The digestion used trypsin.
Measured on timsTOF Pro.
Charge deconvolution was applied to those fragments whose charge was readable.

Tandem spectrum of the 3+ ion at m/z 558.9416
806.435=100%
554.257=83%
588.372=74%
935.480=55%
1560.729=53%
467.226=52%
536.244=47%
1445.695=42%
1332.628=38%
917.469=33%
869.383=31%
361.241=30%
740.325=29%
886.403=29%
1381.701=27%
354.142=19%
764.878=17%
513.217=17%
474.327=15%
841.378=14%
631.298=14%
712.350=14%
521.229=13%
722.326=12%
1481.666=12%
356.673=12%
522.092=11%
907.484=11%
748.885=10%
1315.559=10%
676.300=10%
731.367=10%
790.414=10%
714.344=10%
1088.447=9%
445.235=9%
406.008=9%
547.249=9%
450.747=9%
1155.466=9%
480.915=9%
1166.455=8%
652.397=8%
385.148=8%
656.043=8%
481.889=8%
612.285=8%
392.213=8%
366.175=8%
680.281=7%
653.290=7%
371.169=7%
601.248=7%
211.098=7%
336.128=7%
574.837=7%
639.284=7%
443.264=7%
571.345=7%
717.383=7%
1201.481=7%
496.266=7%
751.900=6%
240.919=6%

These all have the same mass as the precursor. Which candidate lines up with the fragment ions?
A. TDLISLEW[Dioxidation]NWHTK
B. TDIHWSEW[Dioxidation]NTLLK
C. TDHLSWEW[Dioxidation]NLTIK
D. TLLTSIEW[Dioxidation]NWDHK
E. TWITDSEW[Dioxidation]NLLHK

TDHLSWEW[Dioxidation]NLTIK (C).

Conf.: 90%
Peaks accounted for: {"b3-H2O": 336.128, "b3": 354.142, "y3": 361.241, "int(DHL)": 366.175, "b4": 467.226, "y4": 474.327, "b5-H2O": 536.244, "int(W[Dioxidation]NLT)": 547.249, "b5": 554.257, "y5-NH3": 571.345, "y5": 588.372, "b9^2": 601.248, "b6-H2O": 722.326, "b6": 740.325, "y6": 806.435, "a7": 841.378, "b7": 869.383, "y7-H2O": 917.469, "y7": 935.480, "b9": 1201.481}